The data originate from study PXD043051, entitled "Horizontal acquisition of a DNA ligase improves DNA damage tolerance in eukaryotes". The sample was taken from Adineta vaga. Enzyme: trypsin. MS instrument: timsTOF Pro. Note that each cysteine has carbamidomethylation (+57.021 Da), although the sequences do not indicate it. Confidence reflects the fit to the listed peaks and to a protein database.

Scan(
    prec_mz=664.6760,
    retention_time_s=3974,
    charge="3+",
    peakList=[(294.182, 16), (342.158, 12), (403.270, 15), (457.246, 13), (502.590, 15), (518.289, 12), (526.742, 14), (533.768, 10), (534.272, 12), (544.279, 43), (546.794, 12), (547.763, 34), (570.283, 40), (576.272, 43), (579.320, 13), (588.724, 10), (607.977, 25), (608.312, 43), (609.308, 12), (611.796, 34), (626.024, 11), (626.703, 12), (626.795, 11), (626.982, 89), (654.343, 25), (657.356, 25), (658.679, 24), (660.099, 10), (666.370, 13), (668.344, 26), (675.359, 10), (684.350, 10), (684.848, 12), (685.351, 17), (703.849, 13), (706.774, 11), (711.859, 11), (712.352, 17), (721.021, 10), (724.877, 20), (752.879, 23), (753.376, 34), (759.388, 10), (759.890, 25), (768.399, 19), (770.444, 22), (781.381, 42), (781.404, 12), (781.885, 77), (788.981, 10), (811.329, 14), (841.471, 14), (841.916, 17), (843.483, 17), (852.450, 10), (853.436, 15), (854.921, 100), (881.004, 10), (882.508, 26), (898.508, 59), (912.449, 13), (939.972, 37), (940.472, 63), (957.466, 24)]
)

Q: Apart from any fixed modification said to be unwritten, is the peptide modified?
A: The answer is no.

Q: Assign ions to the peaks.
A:
m/z 294.18: y2
m/z 342.16: internal-FGH
m/z 457.25: y3
m/z 518.29: y9++
m/z 544.28: y4
m/z 546.79: y10++
m/z 547.76: b11++
m/z 570.28: y16+++
m/z 576.27: b12++
m/z 607.98: y17+++
m/z 608.31: y17+++ iso1
m/z 611.80: b13++
m/z 626.98: y18+++
m/z 657.36: y5
m/z 658.68: prec-H2O+++
m/z 668.34: b14++
m/z 684.35: y13++
m/z 684.85: y13++ iso1
m/z 685.35: y13++ iso2
m/z 724.88: b15++
m/z 752.88: y14++
m/z 753.38: y14++ iso1
m/z 759.39: b16-H2O++
m/z 768.40: b16++
m/z 770.44: y6
m/z 781.38: y15++
m/z 781.89: y15++ iso1
m/z 841.47: y7
m/z 854.92: y16++
m/z 898.51: y8
m/z 939.97: y18++
m/z 940.47: y18++ iso1
m/z 957.47: b10

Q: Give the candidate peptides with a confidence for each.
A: IGIFGHSMGGHGALISYFK (99%)